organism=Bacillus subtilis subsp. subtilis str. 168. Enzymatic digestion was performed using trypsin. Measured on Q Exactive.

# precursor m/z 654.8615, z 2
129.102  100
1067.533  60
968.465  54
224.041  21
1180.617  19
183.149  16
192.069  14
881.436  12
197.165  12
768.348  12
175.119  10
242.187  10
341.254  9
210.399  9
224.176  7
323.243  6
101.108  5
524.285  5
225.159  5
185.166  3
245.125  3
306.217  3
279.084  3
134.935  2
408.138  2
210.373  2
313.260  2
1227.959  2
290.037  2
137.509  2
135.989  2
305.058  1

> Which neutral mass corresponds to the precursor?
Mass (neutral) 1307.708 Da, computed as (m/z − 1.00728) × 2.

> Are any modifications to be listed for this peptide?
Modifications to report: none.

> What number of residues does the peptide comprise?
11 residues long.

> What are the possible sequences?
KLVSLDEYVSR
Reliability: 0.99

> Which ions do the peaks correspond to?
- y9, 1067.533
- y8, 968.465
- y10, 1180.617
- y7, 881.436
- y6, 768.348
- y1, 175.119
- b2, 242.187
- b3, 341.254
- b2-H2O, 224.176
- b3-H2O, 323.243
- a1, 101.108
- y4, 524.285
- b2-NH3, 225.159
- y2-NH3, 245.125
- int(DEY), 408.138
- a3, 313.260

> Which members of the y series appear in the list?
y1, y4, y6, y7, y8, y9 and y10.